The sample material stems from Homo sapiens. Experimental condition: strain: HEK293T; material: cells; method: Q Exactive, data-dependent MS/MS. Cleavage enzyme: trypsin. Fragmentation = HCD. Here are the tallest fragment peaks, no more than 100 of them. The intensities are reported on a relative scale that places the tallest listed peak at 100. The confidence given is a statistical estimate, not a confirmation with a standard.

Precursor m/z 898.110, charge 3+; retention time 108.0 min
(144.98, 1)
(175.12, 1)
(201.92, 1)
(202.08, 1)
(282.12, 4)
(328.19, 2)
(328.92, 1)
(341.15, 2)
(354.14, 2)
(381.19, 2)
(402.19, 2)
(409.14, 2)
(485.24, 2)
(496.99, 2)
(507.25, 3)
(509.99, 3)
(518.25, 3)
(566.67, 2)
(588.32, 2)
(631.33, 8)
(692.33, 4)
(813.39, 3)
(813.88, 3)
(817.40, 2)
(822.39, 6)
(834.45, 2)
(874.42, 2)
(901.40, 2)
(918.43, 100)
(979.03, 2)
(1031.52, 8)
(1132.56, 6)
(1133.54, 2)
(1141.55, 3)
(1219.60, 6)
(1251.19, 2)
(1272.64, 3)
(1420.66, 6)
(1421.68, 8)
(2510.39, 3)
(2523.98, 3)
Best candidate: [+43.0058]-THVHIGEGPSTISNSTIPENATSSGR (prob. 90%)
PTMs: carbamylation on the N-terminus; Chemical formula: C110H178N36O43; Intensity explained: 79%; Backbone bonds with an ion: 14 of 25; Taxon: Homo sapiens; Precursor neutral mass: 2691.308 Da; Residues the ladder does not order: T1-H2, G6-E7, P9-I12, S13-N14, P18-E19, N20-A21, T22-G25
Identified fragments:
175.12  y1
202.08  int. SN
282.12  b2
341.15  int. PEN
381.19  b3
402.19  y8-H2O²⁺
507.25  y5
518.25  b4
631.33  b5
692.33  y7
817.40  b7
822.39  b16-H2O²⁺
874.42  b8
901.40  y9-NH3
918.43  y9
1031.52  y10
1132.56  y11
1141.55  b11-H2O
1219.60  y12
1272.64  b12
1420.66  y14